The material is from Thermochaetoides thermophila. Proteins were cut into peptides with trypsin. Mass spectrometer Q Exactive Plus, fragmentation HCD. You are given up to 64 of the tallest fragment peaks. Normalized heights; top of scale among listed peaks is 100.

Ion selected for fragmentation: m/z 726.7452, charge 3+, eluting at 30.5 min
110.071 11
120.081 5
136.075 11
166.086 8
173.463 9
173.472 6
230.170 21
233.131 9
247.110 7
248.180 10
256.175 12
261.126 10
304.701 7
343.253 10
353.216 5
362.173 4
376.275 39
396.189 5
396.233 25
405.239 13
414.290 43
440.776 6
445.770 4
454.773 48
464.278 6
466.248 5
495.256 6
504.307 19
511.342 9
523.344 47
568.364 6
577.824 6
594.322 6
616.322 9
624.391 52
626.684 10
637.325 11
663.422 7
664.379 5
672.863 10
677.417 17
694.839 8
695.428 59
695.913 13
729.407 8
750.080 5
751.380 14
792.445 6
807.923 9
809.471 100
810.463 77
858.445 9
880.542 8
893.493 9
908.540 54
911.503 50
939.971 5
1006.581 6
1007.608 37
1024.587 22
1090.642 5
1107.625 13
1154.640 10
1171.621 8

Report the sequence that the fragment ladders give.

The precursor, m/z 726.7452 with charge state 3+, has neutral mass 2177.214 Da.

We read the y series from the C-terminus, starting from water plus a proton (19.018):
y1 376.275: +357.257 = K(+229.16)
y2 523.344: +147.069 = F
y3 624.391: +101.047 = T
y(n) 911.503: +287.112 = tentatively T + W, order unknown
y(n) 1024.587: +113.084 = L/I
y(n) 1171.621: +147.034 = M(+15.99)
Last y -> MH+ (whole peptide): 1006.60 = a gap (residues unknown)

b-ion series, N-terminus onward, starting at 1.007 (a proton):
b1 343.253: +342.246 = L/I with the terminal +229.16
b2 414.290: +71.037 = A
b3 511.342: +97.052 = P
b5 695.428: +184.086 = tentatively P + S, order unknown
b6 809.471: +114.043 = N
b7 908.540: +99.069 = V
b8 1007.608: +99.068 = V
b9 1154.640: +147.032 = M(+15.99)

What the steps support is (tmt)-LAP[184.086 Da]NVVM(ox)L[287.112 Da]TFK(tmt); they leave the rest open. Mass does not tell L from I, so L stands for either.

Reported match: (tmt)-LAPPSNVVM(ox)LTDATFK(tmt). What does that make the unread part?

184.086 Da is PS, whose residues add up to 184.085.
287.112 Da is TDA, whose residues add up to 287.112.
Peptide mass: 2177.217 Da (calculated).

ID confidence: 99%
Marked peaks:
imm F	120.081
intact tag	230.170
int M(ox)L-CO	233.131
int VM(ox)	247.110
int M(ox)L	261.126
b1	343.253
int M(ox)LT	362.173
y1	376.275
int PPSN	396.189
b2	414.290
int PPSNV	495.256
b3	511.342
y2	523.344
int PPSNVV	594.322
y3	624.391
b5-H2O	677.417
b5	695.428
b6-NH3	792.445
b6	809.471
a7	880.542
y6-H2O	893.493
b7	908.540
y6	911.503
y7-H2O	1006.581
b8	1007.608
y7	1024.587
b9-CH4SO	1090.642
y8-CH4SO	1107.625
b9	1154.640
y8	1171.621